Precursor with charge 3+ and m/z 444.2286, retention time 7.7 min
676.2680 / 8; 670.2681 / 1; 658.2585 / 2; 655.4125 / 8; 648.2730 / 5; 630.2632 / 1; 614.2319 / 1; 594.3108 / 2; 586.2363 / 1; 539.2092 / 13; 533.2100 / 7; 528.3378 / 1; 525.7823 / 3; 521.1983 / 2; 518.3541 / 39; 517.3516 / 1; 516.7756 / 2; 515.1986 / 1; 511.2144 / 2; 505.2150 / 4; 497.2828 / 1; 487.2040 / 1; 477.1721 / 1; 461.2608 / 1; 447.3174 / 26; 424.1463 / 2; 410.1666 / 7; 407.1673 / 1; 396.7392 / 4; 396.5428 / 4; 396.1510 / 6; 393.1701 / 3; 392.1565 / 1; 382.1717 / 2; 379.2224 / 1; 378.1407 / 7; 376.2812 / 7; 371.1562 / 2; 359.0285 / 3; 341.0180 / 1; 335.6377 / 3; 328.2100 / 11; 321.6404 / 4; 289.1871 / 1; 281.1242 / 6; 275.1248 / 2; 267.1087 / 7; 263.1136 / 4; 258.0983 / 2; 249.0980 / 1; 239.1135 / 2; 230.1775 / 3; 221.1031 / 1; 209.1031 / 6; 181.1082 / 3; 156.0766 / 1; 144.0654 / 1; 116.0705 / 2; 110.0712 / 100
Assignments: 376.2812 -> y1 +K[TMT6plex] | 447.3174 -> y2 +A | 518.3541 -> y3 +A | 655.4125 -> y4 +H | 328.2100 -> y4^2 | 396.7392 -> y5^2 +H | 461.2608 -> y6^2 +E | 525.7823 -> y7^2 +E | 594.3108 -> y8^2 +H | 396.5428 -> y8^3 | 144.0654 -> b1 +[Acetyl]-T | 281.1242 -> b2 +H | 410.1666 -> b3 +E | 539.2092 -> b4 +E | 676.2680 -> b5 +H | 407.1673 -> b6^2 +H | 516.7756 -> y7-H2O^2 | 263.1136 -> b2-H2O | 392.1565 -> b3-H2O | 521.1983 -> b4-H2O | 658.2585 -> b5-H2O | 116.0705 -> a1 | 382.1717 -> a3 | 511.2144 -> a4 | 648.2730 -> a5 | 181.1082 -> int HA-CO | 209.1031 -> int HA | 239.1135 -> int HE-CO | 249.0980 -> int HE-H2O | 267.1087 -> int HE | 275.1248 -> int HH | 378.1407 -> int HEE-H2O | 396.1510 -> int HEE | 533.2100 -> int HEEH | 110.0712 -> H immonium
Proposed peptide: [Acetyl]-THEEHHAAK[TMT6plex]
Reliability: secure
PTMs: acetylation on the N-terminus and a TMT 6/10/11-plex tag on K9 | Calculated mass: 1329.6629 Da | Precursor mass error: +0.8 ppm | Share of listed intensity explained: 87% | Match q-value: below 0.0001 | Protein: ATP-dependent 6-phosphofructokinase, muscle type (Pfkm, P47857) | Residues: 2-10 | Organism: Mus musculus | Observed mass: 1329.664 Da | Order not fixed by the main ion series: none

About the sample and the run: Sample from Mus musculus. The protease here was trypsin. Instrument: Orbitrap Exploris 240, HCD.